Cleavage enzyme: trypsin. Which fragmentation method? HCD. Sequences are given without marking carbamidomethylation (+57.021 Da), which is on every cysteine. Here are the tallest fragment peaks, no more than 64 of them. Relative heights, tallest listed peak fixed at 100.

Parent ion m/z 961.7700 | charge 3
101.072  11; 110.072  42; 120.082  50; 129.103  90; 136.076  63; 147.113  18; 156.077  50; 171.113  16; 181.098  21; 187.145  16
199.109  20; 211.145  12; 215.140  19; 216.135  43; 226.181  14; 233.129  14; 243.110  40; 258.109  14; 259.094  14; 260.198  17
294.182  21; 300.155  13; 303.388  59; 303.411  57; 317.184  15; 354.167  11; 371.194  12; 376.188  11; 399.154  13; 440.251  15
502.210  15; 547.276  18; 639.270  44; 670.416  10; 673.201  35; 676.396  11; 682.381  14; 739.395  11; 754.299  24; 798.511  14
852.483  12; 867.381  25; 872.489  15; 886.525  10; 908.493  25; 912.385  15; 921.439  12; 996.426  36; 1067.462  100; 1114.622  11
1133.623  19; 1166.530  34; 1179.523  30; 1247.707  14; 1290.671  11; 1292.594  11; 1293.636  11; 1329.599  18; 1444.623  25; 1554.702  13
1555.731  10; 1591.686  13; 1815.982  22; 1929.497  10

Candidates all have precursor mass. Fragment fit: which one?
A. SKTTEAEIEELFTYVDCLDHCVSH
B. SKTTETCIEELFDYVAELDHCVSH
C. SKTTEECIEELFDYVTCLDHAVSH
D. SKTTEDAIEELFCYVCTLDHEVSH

Choice B, SKTTETCIEELFDYVAELDHCVSH. The b and y ions that match come to 9 for A, 18 for B, 5 for C and 5 for D.

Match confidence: 99%
Ions assigned:
  110.072 Imm-H
  120.082 Imm-F
  136.076 Imm-Y
  156.077 y1
  171.113 internal VA
  199.109 b2-NH3
  216.135 b2
  243.110 y2
  259.094 internal EE
  300.155 b3-NH3
  317.184 b3
  376.188 internal LFD
  502.210 y4
  547.276 b5
  639.270 y5
  754.299 y6
  867.381 y7
  921.439 b8
  996.426 y8
  1067.462 y9
  1166.530 y10
  1179.523 b10
  1329.599 y11
  1444.623 y12
  1554.702 b13
  1591.686 y13